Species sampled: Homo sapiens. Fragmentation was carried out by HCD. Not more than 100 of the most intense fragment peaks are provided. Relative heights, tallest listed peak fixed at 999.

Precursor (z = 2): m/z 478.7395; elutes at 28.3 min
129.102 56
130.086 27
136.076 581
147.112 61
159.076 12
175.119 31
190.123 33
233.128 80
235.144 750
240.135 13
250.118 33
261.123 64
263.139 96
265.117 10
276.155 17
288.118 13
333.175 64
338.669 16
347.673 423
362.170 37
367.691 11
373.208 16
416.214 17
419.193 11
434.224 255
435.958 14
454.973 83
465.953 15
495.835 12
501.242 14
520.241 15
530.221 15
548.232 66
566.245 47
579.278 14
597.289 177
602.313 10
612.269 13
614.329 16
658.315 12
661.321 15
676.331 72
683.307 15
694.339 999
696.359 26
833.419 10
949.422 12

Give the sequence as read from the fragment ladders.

The neutral mass calculated from the precursor m/z 478.7395 and charge 2+ is 955.464 Da.

y-ion series, C-terminus onward, starting at 19.018 (water plus a proton):
y1 147.112: +128.094 = K
y2 276.155: +129.043 = E
y3 333.175: +57.020 = G
y4 434.224: +101.049 = T
y5 597.289: +163.065 = Y
y6 694.339: +97.050 = P
Last y ion to MH+: 262.13 = perhaps V + Y (order unknown)

From these steps alone: {262.13}PYTGEK.

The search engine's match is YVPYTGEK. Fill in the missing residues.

The gap of 262.13 is YV, calculated 262.132.
Total: 955.465 Da calculated, 955.464 Da from the precursor.

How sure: 0.99
Ion assignments:
147.112: y1
276.155: y2
333.175: y3
434.224: y4
597.289: y5
694.339: y6
347.673: y6++
263.139: b2
129.102: y1-H2O
130.086: y1-NH3
416.214: y4-H2O
579.278: y5-H2O
676.331: y6-H2O
338.669: y6-H2O++
235.144: a2
159.076: internal TG
233.128: internal PY-CO
261.123: internal PY
265.117: internal YT
288.118: internal TGE
362.170: internal PYT
419.193: internal PYTG
548.232: internal PYTGE
136.076: imm Y